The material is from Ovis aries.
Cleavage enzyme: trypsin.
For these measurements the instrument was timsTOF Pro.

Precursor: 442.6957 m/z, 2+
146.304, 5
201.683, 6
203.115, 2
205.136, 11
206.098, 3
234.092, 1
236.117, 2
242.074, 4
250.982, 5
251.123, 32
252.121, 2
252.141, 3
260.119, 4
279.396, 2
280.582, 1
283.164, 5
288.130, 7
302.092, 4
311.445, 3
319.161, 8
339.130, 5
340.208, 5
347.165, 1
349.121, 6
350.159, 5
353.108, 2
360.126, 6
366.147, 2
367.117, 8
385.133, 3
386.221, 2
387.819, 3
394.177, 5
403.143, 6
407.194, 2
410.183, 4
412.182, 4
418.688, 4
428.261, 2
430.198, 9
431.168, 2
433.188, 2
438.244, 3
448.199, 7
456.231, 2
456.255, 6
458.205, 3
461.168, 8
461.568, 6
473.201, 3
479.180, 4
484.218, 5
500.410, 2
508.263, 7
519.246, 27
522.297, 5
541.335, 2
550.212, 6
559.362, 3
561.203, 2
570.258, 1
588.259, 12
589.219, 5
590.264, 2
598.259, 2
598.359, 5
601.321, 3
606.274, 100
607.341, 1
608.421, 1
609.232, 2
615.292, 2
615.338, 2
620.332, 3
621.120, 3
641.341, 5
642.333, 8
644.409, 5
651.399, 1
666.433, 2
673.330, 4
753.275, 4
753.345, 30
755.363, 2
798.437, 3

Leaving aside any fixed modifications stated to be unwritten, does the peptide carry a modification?
Yes. Modification list: deamidation on N6.

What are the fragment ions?
y3 +N[Deamidated]GK = 319.161; y4 +E = 448.199; y5 +A = 519.246; y5^2 = 260.119; y6 +S = 606.274; y7 +F = 753.345; b3 +MFS = 366.147; y4-18 = 430.198; y6-18 = 588.259; a2 = 251.123; int. SAEN[Deamidated] = 403.143

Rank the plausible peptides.
MFSAEN[Deamidated]GK
Certainty: very likely, 90%

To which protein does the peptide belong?
Transaldolase 1 (TALDO1, A0AC11BKY5), residues 336 to 343 (not unique: other genes encoding it, 2).

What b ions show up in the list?
b3.